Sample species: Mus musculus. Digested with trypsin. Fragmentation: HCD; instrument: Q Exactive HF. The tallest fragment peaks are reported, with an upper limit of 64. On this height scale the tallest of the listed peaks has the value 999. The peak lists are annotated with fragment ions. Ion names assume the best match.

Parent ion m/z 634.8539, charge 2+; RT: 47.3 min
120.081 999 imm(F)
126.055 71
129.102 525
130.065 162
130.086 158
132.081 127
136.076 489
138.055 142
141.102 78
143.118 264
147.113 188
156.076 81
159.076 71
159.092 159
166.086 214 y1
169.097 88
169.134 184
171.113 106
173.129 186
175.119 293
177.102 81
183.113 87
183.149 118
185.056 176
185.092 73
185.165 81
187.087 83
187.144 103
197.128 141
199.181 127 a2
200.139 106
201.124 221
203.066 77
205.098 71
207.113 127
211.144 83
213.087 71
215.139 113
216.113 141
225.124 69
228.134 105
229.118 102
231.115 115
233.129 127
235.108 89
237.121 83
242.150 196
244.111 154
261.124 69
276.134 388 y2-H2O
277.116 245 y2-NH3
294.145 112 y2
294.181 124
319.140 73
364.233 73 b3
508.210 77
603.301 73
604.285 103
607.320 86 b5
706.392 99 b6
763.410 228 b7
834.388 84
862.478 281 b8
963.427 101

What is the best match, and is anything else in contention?
LLHDQVGVIQF - 99%

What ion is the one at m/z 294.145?
The ion y2 gives the peak at m/z 294.145; it corresponds to the last 2 residues (QF), charge 1+.

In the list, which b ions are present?
b3, b5, b6, b7 and b8.